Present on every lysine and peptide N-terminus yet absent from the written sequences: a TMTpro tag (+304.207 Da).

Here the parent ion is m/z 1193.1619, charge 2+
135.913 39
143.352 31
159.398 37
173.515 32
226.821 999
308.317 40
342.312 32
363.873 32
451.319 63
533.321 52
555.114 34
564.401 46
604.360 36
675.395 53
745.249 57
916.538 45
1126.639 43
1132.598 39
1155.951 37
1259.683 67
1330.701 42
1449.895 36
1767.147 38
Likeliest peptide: LDAALQDEVAASEGFLK - 0.99
Elemental formula: C94[13C]14H175N21[15N]4O34; Bonds covered: 8 of 16; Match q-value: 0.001; Neutral mass: 2384.309 Da; Order not shown by the fragments: L1-D2, L5-Q6, D7-V9, A11-F15
Interpreted peaks: b9 at 1259.683 | y1 at 451.319 | b4 at 675.395 | b2 at 533.321 | y2 at 564.401 | b6 at 916.538 | y8 at 1126.639 | b10 at 1330.701 | b3 at 604.360

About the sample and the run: The digest was prepared with trypsin. Instrument: Orbitrap Fusion Lumos.